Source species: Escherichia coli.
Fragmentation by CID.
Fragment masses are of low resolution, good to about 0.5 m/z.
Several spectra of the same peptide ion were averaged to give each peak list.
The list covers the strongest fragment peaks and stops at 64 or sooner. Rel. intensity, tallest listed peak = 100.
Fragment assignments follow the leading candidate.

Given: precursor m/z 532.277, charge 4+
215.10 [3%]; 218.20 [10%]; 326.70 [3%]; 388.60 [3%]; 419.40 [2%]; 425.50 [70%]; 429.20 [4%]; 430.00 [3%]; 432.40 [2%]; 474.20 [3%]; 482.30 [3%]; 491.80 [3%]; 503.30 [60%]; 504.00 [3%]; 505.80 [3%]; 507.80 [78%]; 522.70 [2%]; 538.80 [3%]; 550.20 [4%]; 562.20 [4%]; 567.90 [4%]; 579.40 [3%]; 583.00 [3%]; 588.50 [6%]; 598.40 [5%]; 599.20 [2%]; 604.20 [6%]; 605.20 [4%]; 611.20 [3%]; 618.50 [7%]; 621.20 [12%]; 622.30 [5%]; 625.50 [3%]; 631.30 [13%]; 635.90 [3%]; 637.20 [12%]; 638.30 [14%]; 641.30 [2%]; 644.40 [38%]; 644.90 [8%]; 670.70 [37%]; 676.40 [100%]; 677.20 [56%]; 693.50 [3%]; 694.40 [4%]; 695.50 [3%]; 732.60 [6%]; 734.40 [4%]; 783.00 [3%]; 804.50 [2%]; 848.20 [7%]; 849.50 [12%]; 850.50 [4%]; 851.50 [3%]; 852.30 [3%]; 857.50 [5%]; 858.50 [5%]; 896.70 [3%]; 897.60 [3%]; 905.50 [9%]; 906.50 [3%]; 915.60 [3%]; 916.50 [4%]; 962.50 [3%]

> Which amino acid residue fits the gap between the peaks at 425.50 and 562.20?
The match is histidine (H): gap 136.70, residue mass 137.06.

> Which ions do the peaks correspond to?
218.20  y2
583.00  y10^2+
618.50  y11^2+
783.00  y14^2+
425.50  b4
562.20  b5
962.50  b9
644.90  b12^2+
637.20  b17^3+

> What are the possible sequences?
#1 VPVEHTLDAVNIADRYDAK (0.99)